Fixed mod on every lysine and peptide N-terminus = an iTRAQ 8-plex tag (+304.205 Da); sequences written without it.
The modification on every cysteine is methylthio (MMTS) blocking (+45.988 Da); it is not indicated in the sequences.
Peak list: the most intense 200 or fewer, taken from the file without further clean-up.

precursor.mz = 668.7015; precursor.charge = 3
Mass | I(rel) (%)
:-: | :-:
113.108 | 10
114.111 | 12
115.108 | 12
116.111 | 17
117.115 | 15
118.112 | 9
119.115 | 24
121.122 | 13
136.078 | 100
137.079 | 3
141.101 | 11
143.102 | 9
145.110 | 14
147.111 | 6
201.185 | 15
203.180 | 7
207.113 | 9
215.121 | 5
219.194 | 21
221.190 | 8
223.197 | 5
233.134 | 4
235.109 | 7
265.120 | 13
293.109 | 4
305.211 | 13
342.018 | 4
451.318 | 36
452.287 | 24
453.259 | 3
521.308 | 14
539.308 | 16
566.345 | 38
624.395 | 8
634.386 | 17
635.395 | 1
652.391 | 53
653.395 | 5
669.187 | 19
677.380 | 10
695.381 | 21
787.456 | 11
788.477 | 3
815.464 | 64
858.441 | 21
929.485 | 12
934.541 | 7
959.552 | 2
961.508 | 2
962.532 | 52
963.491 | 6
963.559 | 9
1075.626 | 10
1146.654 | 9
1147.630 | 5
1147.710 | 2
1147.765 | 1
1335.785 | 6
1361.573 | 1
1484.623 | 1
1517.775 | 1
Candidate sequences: {"FSLYFLAYEDK": "almost certain"}
Mods: only the fixed ones
Theoretical neutral mass: 2003.0865 Da
Bonds covered: 10 of 10
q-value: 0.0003
Protein match: Lactoylglutathione lyase (GLO1, Q04760)
Taxon: Homo sapiens
Stretches of unproven order: none
Ions assigned: [(451.318, "y1 +K"), (566.345, "y2 +D"), (695.381, "y3 +E"), (858.441, "y4 +Y"), (929.485, "y5 +A"), (452.287, "b1 +F"), (539.308, "b2 +S"), (652.391, "b3 +L"), (815.464, "b4 +Y"), (962.532, "b5 +F"), (1075.626, "b6 +L"), (1146.654, "b7 +A"), (677.380, "y3-18"), (521.308, "b2-18"), (634.386, "b3-18"), (624.395, "a3"), (934.541, "a5"), (207.113, "internal AY-28"), (235.109, "internal AY"), (136.078, "imm(Y)"), (305.211, "cleaved tag"), (113.108, "reporter"), (114.111, "reporter"), (115.108, "reporter"), (116.111, "reporter"), (117.115, "reporter"), (118.112, "reporter"), (119.115, "reporter"), (121.122, "reporter"), (635.395, "b3-18 isotope"), (653.395, "b3 isotope")]

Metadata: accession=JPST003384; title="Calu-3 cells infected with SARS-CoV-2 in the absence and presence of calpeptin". Organism: Homo sapiens. The sample: strain: Calu-3; material: cells. Enzyme used for proteolysis: trypsin. Recorded on TripleTOF 5600.